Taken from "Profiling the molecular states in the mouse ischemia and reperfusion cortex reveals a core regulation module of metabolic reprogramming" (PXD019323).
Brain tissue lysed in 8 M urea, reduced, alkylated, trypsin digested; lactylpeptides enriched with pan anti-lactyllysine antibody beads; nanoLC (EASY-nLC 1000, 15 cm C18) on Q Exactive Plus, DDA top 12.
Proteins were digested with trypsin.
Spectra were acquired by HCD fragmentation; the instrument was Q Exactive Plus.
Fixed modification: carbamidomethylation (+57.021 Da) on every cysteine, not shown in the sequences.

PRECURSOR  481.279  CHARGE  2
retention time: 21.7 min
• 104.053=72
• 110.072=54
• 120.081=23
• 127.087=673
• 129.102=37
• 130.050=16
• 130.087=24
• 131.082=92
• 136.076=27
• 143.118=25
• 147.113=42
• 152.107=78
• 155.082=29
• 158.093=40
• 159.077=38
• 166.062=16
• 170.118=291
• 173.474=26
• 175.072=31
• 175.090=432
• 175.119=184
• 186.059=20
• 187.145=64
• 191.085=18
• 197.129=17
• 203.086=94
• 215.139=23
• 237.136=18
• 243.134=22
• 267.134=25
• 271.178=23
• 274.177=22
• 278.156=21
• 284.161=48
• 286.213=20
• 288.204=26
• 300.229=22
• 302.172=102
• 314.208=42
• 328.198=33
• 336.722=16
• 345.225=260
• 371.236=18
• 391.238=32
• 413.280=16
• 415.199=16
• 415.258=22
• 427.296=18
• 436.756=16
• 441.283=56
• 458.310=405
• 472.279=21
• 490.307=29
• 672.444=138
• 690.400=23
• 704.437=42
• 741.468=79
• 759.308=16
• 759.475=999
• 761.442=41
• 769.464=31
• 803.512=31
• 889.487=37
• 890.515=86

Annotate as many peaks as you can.
175.12 [y1]; 288.20 [y2]; 345.23 [y3]; 458.31 [y4]; 672.44 [y5]; 336.72 [y5++]; 759.48 [y6]; 890.52 [y7]; 203.09 [b2]; 158.09 [y1-NH3]; 271.18 [y2-NH3]; 328.20 [y3-NH3]; 441.28 [y4-NH3]; 741.47 [y6-H2O]; 371.24 [y6-H2O++]; 436.76 [y7-H2O++]; 175.09 [a2]; 472.28 [parent-H2O++]; 274.18 [SK(hib)-CO internal]; 284.16 [SK(hib)-H2O internal]; 302.17 [SK(hib) internal]; 415.26 [SK(hib)L internal]; 104.05 [imm M]

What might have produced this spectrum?
#1 AMSK(hib)LGLR (confidence 0.90)

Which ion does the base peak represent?
The ion y6 gives the peak at m/z 759.475; it corresponds to the last 6 residues (SKLGLR), charge 1+.

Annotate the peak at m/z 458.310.
Ion y4 is the peak at m/z 458.310: the last 4 residues (LGLR), charge 1+.